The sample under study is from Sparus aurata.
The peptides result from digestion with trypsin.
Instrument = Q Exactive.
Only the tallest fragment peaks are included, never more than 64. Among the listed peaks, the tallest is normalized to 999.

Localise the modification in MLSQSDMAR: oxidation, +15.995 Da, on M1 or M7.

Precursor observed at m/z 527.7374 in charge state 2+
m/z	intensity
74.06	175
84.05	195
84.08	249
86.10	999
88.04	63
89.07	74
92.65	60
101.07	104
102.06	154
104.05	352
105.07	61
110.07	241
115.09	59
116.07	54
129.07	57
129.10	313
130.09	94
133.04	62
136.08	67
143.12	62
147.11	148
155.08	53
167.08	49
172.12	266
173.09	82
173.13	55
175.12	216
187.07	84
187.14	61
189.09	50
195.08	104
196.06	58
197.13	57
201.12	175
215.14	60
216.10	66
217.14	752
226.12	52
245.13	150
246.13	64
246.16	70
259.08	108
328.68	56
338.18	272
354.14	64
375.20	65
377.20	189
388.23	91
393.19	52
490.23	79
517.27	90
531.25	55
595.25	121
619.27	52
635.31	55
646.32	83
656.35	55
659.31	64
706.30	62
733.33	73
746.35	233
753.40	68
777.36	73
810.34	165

The site that agrees with b2+ at 245.13, y5+ at 595.25 and y7+ at 810.34 is M7 and not M1. The site turns out to be M7: MLSQSDM(+15.99)AR.

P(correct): 0.98
Ions assigned:
Imm-Q-NH3 84.05
Imm-L/I 86.10
Imm-D 88.04
Imm-Q 101.07
Imm-M 104.05
y1+ 175.12
a2+ 217.14
b2+ 245.13
y2+ 246.16
y3+ 393.19
y5-CH4SO+ 531.25
y5+ 595.25
y6-CH4SO+ 659.31
y7-CH4SO+ 746.35
y7+ 810.34